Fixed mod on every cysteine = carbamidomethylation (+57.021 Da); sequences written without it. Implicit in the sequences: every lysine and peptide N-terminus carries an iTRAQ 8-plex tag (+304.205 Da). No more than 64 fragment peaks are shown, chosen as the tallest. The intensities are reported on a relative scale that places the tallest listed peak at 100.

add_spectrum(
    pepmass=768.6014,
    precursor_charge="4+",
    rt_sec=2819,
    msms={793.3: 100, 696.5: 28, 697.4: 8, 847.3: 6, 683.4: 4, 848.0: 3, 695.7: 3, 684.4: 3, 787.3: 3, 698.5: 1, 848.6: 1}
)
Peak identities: 683.4 y5, 696.5 b3 +FED, 697.4 b3 M+1
Leading candidate: FEDPRDAEDAIYGRNGYDYGQCR
Chance of being right: 0.60
Precursor neutral mass: 3070.376 Da

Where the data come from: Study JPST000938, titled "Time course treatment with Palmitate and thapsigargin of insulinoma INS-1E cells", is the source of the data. The sample comes from Rattus rattus. Conditions of this sample: material: INS-1E insulinoma cells; strain: INS-1E. The proteins had been digested by trypsin. Measured on LTQ Orbitrap Velos (CID). Fragments were measured at unit resolution, so match them within 0.5 m/z.